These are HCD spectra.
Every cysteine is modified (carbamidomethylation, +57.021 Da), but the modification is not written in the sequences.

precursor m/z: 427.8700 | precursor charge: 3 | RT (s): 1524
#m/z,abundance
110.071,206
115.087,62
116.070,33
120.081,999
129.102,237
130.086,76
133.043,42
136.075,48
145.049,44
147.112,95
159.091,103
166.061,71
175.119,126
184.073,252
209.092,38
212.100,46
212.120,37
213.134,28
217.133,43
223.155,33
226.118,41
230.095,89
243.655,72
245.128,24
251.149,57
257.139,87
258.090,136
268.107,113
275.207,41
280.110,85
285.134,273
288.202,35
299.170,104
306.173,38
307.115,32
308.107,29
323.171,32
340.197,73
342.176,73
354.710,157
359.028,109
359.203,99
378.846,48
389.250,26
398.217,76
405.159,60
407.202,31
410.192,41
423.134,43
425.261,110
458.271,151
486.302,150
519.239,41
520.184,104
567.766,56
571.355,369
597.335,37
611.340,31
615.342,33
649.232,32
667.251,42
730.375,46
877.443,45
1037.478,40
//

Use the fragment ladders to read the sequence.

Precursor: m/z 427.8700; charge: 3+; neutral mass: 1280.588 Da.

Reading from the C-terminal end, the y series starts at water plus a proton (19.018):
y1 147.112: +128.094 = K
y2 275.207: +128.095 = K
y3 389.250: +114.043 = N
y4 486.302: +97.052 = P
y5 615.342: +129.040 = E
y6 730.375: +115.033 = D
y7 877.443: +147.068 = F
y8 1037.478: +160.035 = C(+57.02)
From the final y ion to the whole peptide (MH+): 244.12 = a mass that would fit F + P, or L/I + M

b-ion ladder, read starting at the N-terminus, from a single proton (1.007):
b2 245.128: +244.121 = a mass that would fit F + P, or L/I + M
b3 405.159: +160.031 = C(+57.02)
b5 667.251: +262.092 = a mass that would fit D + F, or M + M

The steps fix [gap 244.121]CFDEPNKK, where a mass stands for residues that they leave open.

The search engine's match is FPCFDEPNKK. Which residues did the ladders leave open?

The gap of 244.121 is FP, calculated 244.121.
The peptide's calculated mass is 1280.586 Da.

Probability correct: 99%
Explained peaks:
120.08: imm F
129.10: y1-18
130.09: y1-17
133.04: imm C(cam)
147.11: y1
217.13: a2
243.66: y4^2
245.13: b2
275.21: y2
299.17: y5-18^2
340.20: PNK internal
378.85: y9^3
389.25: y3
405.16: b3
423.13: CFD internal
486.30: y4
519.24: y8^2
520.18: PCFD internal
567.77: y9^2
597.34: y5-18
615.34: y5
649.23: PCFDE internal
667.25: b5
730.38: y6
877.44: y7
1037.48: y8